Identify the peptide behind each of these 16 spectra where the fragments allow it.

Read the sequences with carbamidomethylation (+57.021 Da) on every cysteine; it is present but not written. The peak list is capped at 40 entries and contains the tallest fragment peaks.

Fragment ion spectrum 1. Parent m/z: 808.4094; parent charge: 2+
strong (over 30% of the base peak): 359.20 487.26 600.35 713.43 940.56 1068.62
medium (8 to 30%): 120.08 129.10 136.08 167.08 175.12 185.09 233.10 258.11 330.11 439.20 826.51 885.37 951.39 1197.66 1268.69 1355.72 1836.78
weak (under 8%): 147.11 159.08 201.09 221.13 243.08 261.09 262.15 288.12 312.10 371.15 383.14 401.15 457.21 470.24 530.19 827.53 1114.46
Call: EMSAEQNLLLQPSR, probability 0.99
PTMs: none
Chemical formula: C67H114N20O24S
Error: +0.4 ppm
Explained intensity: 80%
Protein: DNA polymerase delta subunit 2 (NEMVEDRAFT_v1g244660, A7SEA6)
Position in protein: 121-134
Order not fixed by the main ion series: E1-M2
Fragment assignments: 159.08 is int SA, 167.08 is int PS-H2O, 175.12 is y1, 185.09 is int PS, 201.09 is int AE, 233.10 is a2, 243.08 is b2-H2O, 258.11 is int EQ, 261.09 is b2, 262.15 is y2, 288.12 is int SAE, 330.11 is b3-H2O, 359.20 is y3, 401.15 is b4-H2O, 470.24 is y4-NH3, 487.26 is y4, 530.19 is b5-H2O, 600.35 is y5, 713.43 is y6, 826.51 is y7, 885.37 is b8-H2O, 940.56 is y8, 1068.62 is y9, 1197.66 is y10, 1268.69 is y11, 1355.72 is y12

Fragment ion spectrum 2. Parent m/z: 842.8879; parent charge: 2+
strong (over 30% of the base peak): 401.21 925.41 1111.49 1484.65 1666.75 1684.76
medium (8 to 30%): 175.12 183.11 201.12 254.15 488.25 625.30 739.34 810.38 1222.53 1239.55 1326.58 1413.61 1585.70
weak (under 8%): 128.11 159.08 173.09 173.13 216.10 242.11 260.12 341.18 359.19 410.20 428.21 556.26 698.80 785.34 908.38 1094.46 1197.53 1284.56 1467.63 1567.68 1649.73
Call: VTASSQWDANHSPER, probability 0.99
PTMs: none
Chemical formula: C70H105N23O26
Error: +0.7 ppm
Explained intensity: 90%
Order not fixed by the main ion series: P13-E14
Fragment assignments: 159.08 is int AS, 173.09 is int TA, 173.13 is a2, 175.12 is y1, 183.11 is b2-H2O, 201.12 is b2, 216.10 is int SQ, 242.11 is int TAS-H2O, 254.15 is b3-H2O, 260.12 is int TAS, 341.18 is b4-H2O, 359.19 is b4, 401.21 is y3, 428.21 is b5-H2O, 488.25 is y4, 625.30 is y5, 698.80 is y12-NH3++, 739.34 is y6, 810.38 is y7, 908.38 is y8-NH3, 925.41 is y8, 1094.46 is y9-NH3, 1111.49 is y9, 1197.53 is b11, 1222.53 is y10-NH3, 1239.55 is y10, 1284.56 is b12, 1326.58 is y11, 1413.61 is y12, 1467.63 is y13-NH3, 1484.65 is y13, 1567.68 is y14-H2O, 1585.70 is y14, 1684.76 is parent

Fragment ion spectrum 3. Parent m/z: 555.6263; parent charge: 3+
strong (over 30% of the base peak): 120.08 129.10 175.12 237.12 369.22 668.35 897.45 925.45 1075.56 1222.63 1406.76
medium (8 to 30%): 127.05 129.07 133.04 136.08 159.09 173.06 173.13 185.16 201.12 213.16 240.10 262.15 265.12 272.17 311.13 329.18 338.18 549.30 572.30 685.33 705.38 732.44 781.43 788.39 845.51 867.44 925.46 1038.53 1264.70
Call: GDEVLLIHANDIAER, probability 0.90
PTMs: none
Chemical formula: C71H117N21O25
Error: +2.5 ppm
Explained intensity: 13%
Protein: UspA domain-containing protein (NEMVEDRAFT_v1g237392, A7SNQ5)
Position in protein: 35-49
Order not fixed by the main ion series: G1-D2, E3-V4, A9-E14
Fragment assignments: 173.06 is b2, 175.12 is y1, 788.39 is y7, 925.45 is y8, 1038.53 is y9, 1264.70 is y11

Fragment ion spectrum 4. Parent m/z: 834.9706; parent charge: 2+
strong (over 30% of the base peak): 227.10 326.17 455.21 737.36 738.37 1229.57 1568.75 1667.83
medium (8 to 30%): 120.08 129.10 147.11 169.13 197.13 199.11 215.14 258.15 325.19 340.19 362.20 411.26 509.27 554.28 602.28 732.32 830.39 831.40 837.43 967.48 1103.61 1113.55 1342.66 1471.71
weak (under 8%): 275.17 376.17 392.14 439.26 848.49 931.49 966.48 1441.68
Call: GIAPLNPTGPPPPSLAGL, probability 0.60
Fragment assignments: 848.49 is y9, 1103.61 is y12

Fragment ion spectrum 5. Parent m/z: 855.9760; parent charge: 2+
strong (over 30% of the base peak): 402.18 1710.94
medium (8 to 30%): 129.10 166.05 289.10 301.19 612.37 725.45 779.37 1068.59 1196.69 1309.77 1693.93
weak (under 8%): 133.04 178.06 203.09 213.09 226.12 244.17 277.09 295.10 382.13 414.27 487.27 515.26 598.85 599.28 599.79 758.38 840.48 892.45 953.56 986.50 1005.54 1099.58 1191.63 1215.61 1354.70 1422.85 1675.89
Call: CQLIKDLDIPTLGPK, probability 0.99
PTMs: only the fixed ones
Chemical formula: C76H131N19O23S
Error: -0.7 ppm
Explained intensity: 77%
Protein: Myophilin-like protein (NEMVEDRAFT_v1g203298, A7RWR1)
Position in protein: 131-145
Order not fixed by the main ion series: C1-Q2, P10-T11, P14-K15
Fragment assignments: 129.10 is y1-H2O, 133.04 is a1, 244.17 is y2, 289.10 is b2, 301.19 is y3, 402.18 is b3, 414.27 is y4, 487.27 is a4, 515.26 is b4, 598.85 is y11++, 612.37 is y6, 725.45 is y7, 758.38 is b6, 840.48 is y8, 953.56 is y9, 986.50 is b8, 1068.59 is y10, 1099.58 is b9, 1196.69 is y11, 1309.77 is y12, 1422.85 is y13, 1710.94 is parent

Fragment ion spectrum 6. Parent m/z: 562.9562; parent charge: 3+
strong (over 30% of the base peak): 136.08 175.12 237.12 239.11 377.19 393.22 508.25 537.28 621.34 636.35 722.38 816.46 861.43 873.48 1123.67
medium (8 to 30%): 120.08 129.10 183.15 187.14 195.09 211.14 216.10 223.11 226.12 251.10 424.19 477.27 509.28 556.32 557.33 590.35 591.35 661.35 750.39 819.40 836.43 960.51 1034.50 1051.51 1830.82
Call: THGQLVNTNTIDAFR, probability 0.99
PTMs: none
Chemical formula: C72H115N23O24
Error: -1.0 ppm
Explained intensity: 48%
Protein: Ubiquitin-like modifier-activating enzyme ATG7 (NEMVEDRAFT_v1g30771, A7RFZ1)
Position in protein: 83-97
Order not fixed by the main ion series: T1-H2, G3-Q4, A13-F14
Fragment assignments: 120.08 is immonium F, 175.12 is y1, 195.09 is int HG, 216.10 is int NT, 239.11 is b2, 393.22 is y3, 424.19 is b4, 508.25 is y4, 509.28 is a5, 537.28 is b5, 621.34 is y5, 636.35 is b6, 722.38 is y6, 750.39 is b7, 819.40 is y7-NH3, 836.43 is y7, 1034.50 is y9-NH3, 1051.51 is y9

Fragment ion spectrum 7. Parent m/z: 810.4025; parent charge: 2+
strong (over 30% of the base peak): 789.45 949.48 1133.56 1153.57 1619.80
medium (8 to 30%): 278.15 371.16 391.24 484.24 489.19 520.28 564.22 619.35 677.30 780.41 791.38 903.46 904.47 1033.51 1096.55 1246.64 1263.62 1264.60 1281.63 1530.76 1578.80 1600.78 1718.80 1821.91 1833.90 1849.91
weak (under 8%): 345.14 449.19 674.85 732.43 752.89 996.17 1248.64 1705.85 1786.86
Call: DGVNFGHLGLMFNAK, probability 0.60
Fragment assignments: 674.85 is y12++, 752.89 is y14++, 780.41 is y7, 1619.80 is parent

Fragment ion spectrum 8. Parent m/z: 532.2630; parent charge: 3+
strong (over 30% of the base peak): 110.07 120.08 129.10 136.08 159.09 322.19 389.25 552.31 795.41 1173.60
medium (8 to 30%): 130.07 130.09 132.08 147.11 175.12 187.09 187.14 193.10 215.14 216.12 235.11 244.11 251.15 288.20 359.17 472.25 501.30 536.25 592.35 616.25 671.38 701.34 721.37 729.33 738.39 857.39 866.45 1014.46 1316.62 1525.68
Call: GSNHYGIAGWYTLR, probability 0.99
PTMs: none
Chemical formula: C73H103N21O20
Error: -1.0 ppm
Explained intensity: 58%
Protein: Malate dehydrogenase (NEMVEDRAFT_v1g202059, A7RTU3)
Position in protein: 144-157
Order not fixed by the main ion series: G1-G6
Fragment assignments: 110.07 is immonium H, 136.08 is immonium Y, 159.09 is immonium W, 175.12 is y1, 187.14 is int TL-CO, 215.14 is int TL, 244.11 is int GW, 288.20 is y2, 389.25 is y3, 552.31 is y4, 616.25 is b6, 701.34 is a7, 721.37 is y5-NH3, 729.33 is b7, 738.39 is y5, 795.41 is y6, 857.39 is b9, 866.45 is y7

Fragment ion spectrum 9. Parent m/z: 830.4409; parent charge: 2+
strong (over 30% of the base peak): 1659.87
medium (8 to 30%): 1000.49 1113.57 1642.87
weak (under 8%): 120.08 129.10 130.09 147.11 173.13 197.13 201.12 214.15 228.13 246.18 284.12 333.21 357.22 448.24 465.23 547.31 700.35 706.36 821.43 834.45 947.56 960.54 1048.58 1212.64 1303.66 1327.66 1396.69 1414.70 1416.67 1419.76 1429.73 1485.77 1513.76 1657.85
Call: SIRPMDTQAIVDSVK, probability 0.99
PTMs: none
Chemical formula: C70H122N20O24S
Error: +0.7 ppm
Explained intensity: 84%
Protein: Pyruvate dehydrogenase E1 component subunit beta (NEMVEDRAFT_v1g236978, A7S6S9)
Position in protein: 274-288
Order not fixed by the main ion series: S1-I2, P4-D6, T7-Q8
Fragment assignments: 129.10 is y1-H2O, 130.09 is y1-NH3, 147.11 is y1, 173.13 is a2, 201.12 is b2, 246.18 is y2, 333.21 is y3, 357.22 is b3, 448.24 is y4, 465.23 is b8++, 547.31 is y5, 700.35 is b6, 821.43 is parent-H2O++, 960.54 is y9, 1000.49 is b9, 1113.57 is b10, 1212.64 is b11, 1303.66 is y12, 1327.66 is b12, 1396.69 is b13-H2O, 1414.70 is b13, 1485.77 is a14, 1513.76 is b14, 1659.87 is parent

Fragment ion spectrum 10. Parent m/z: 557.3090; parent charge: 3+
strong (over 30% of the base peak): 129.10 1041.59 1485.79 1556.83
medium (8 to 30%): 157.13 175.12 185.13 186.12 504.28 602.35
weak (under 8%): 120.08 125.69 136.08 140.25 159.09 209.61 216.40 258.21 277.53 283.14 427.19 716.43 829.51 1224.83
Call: IAGSDGKPDILVTLDR, probability 0.90
PTMs: none
Chemical formula: C72H124N20O25
Error: +0.3 ppm
Explained intensity: 72%
Protein: Dipeptidyl peptidase 3 (dpp3, A7RZW4)
Position in protein: 601-616
Order not fixed by the main ion series: G3-K7, P8-D9, L11-V12, T13-D15
Fragment assignments: 157.13 is a2, 175.12 is y1, 185.13 is b2, 186.12 is int GK, 504.28 is y4, 716.43 is y6, 829.51 is y7, 1041.59 is y9, 1485.79 is y14, 1556.83 is y15

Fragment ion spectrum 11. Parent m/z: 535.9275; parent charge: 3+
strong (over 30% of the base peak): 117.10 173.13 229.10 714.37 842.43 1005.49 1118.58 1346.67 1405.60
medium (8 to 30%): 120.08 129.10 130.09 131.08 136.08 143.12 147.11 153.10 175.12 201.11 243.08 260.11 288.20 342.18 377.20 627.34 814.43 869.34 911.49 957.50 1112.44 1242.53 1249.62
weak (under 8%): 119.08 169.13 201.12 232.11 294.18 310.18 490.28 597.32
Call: VCPMLYQSHIAMR, probability 0.99
PTMs: only the fixed ones
Chemical formula: C69H112N20O18S3
Error: -1.2 ppm
Explained intensity: 39%
Protein: Uncharacterized protein (NEMVEDRAFT_v1g247592, A7SV43)
Position in protein: 305-317
Order not fixed by the main ion series: V1-C2, A11-M12
Fragment assignments: 136.08 is immonium Y, 175.12 is y1, 232.11 is a2, 260.11 is b2, 342.18 is int PML, 377.20 is y3, 490.28 is y4, 627.34 is y5, 714.37 is y6, 842.43 is y7, 1005.49 is y8, 1118.58 is y9, 1249.62 is y10, 1346.67 is y11

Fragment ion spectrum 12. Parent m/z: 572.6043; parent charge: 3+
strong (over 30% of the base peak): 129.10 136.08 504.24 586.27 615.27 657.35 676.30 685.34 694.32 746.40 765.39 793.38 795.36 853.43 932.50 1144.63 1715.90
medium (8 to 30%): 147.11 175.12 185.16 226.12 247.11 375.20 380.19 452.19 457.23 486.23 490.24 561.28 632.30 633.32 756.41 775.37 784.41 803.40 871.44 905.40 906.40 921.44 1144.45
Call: ELHQADVQYQENNK, probability 0.99
PTMs: none
Chemical formula: C72H110N22O27
Error: -0.0 ppm
Explained intensity: 58%
Protein: Signal transducer and activator of transcription (NEMVEDRAFT_v1g241935, A7S084)
Position in protein: 165-178
Order not fixed by the main ion series: E1-H3, Q4-D6
Fragment assignments: 129.10 is y1-H2O, 136.08 is immonium Y, 147.11 is y1, 375.20 is y3, 380.19 is b3, 452.19 is int HQAD, 486.23 is y4-H2O, 490.24 is b4-H2O, 504.24 is y4, 561.28 is b5-H2O, 615.27 is y5-NH3, 632.30 is y5, 676.30 is b6-H2O, 694.32 is b6, 765.39 is a7, 775.37 is b7-H2O, 793.38 is b7, 795.36 is y6, 905.40 is y7-H2O, 906.40 is y7-NH3, 921.44 is b8

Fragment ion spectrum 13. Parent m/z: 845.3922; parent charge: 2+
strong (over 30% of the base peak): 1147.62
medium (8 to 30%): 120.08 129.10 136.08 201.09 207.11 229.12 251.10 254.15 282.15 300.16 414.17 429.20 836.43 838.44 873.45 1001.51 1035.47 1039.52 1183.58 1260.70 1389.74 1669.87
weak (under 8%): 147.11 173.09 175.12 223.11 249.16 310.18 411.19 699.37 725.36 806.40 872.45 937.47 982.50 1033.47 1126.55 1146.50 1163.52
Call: SYYIQGGDWGSMIGR, probability 0.90
PTMs: none
Chemical formula: C75H108N20O23S
Error: +4.8 ppm
Explained intensity: 17%
Protein: microsomal epoxide hydrolase (NEMVEDRAFT_v1g141685, A7T1E2)
Position in protein: 184-198
Order not fixed by the main ion series: S1-Y2, G6-D8, W9-G14
Fragment assignments: 136.08 is immonium Y, 175.12 is y1, 223.11 is a2, 251.10 is b2, 414.17 is b3, 806.40 is y7, 1035.47 is y10, 1146.50 is y11-NH3, 1163.52 is y11

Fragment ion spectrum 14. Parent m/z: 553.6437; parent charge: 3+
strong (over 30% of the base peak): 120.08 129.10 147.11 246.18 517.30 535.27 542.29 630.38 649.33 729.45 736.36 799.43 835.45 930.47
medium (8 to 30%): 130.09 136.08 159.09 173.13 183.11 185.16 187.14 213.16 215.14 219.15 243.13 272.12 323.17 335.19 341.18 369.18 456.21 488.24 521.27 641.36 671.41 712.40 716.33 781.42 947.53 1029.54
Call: KVANEVASMVLVGDVK, probability 0.99
PTMs: none
Chemical formula: C72H127N19O23S
Error: +1.2 ppm
Explained intensity: 54%
Protein: ribose-phosphate diphosphokinase (NEMVEDRAFT_v1g180130, A7RNC7)
Position in protein: 197-212
Order not fixed by the main ion series: K1-E5, V12-D14
Fragment assignments: 129.10 is y1-H2O, 130.09 is y1-NH3, 147.11 is y1, 185.16 is int VL-CO, 213.16 is int VL, 246.18 is y2, 272.12 is int VGD, 517.30 is y5, 542.29 is b5, 630.38 is y6, 641.36 is b6, 712.40 is b7, 729.45 is y7, 781.42 is b8-H2O, 799.43 is b8, 930.47 is b9, 947.53 is y9, 1029.54 is b10

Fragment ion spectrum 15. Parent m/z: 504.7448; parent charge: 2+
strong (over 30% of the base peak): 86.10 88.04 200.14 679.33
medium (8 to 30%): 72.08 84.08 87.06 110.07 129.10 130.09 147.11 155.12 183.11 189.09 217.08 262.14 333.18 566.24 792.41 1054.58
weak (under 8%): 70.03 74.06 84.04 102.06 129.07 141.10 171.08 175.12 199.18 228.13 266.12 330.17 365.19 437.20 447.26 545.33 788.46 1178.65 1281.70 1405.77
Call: TDIIEMMR, probability 0.99
PTMs: none
Chemical formula: C41H73N11O14S2
Error: -2.9 ppm
Explained intensity: 48%
Protein: ATP synthase subunit b (NEMVEDRAFT_v1g203782, A7RXX3)
Position in protein: 156-163
Order not fixed by the main ion series: T1-D2
Fragment assignments: 74.06 is a1, 84.04 is immonium E-H2O, 86.10 is immonium L/I, 88.04 is immonium D, 102.06 is immonium E, 175.12 is y1, 189.09 is a2, 217.08 is b2, 330.17 is b3, 437.20 is y3, 566.24 is y4, 679.33 is y5, 792.41 is y6

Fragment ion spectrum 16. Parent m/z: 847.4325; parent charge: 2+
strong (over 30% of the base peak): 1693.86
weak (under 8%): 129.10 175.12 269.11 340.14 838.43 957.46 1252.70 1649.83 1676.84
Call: TTHALGRPGEAEEVAR, probability 0.60
Fragment assignments: 175.12 is y1, 838.43 is parent-H2O++, 957.46 is y9, 1693.86 is parent

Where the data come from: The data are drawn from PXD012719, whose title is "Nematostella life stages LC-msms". Species of origin: Nematostella vectensis. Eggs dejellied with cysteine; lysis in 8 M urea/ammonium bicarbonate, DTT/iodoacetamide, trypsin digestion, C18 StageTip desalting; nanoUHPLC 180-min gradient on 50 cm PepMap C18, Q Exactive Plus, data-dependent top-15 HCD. The sample was digested using trypsin. Note that fragments of known charge are reported as if singly charged.